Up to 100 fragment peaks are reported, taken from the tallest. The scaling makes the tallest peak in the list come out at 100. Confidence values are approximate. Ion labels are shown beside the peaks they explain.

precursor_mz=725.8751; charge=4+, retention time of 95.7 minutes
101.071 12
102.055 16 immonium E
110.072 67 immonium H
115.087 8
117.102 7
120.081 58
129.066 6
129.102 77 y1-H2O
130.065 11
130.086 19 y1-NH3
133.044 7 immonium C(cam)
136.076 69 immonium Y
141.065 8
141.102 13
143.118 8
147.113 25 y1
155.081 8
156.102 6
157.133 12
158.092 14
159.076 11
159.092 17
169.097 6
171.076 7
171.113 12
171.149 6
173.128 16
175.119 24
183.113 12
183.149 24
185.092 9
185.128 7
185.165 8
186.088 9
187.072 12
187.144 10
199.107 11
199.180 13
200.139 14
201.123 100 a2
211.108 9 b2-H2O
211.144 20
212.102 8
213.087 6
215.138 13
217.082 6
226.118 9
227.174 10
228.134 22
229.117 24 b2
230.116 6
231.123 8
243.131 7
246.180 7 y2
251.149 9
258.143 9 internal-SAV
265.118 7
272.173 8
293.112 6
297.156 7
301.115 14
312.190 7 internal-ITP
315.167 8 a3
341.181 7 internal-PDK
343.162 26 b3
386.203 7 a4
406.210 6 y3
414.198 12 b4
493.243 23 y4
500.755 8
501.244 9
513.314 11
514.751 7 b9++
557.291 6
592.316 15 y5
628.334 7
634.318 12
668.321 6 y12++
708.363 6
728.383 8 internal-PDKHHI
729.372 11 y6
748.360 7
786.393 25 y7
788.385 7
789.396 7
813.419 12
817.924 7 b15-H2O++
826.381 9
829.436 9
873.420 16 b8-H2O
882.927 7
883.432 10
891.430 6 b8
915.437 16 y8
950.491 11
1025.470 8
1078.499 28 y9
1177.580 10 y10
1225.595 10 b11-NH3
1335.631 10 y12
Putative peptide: DINAPDKHHITPLLSAVYEGHVSC(cam)VK (confident, 99%)
PTMs: carbamidomethylation on C24; Elemental formula: C128H202N36O39S; Bonds covered: 16 of 25; Source protein: Myotrophin (MTPN, P58546); Neutral mass: 2899.471 Da; Stretches of unproven order: D1-I2, P5-H8, I10-L14, S15-A16

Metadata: Source species: Homo sapiens. The sample: material: peripheral blood mononuclear cells; treatment: inflammatory stimulation plus dexamethasone; extract: cytoplasmic proteins. Fragmentation type: HCD.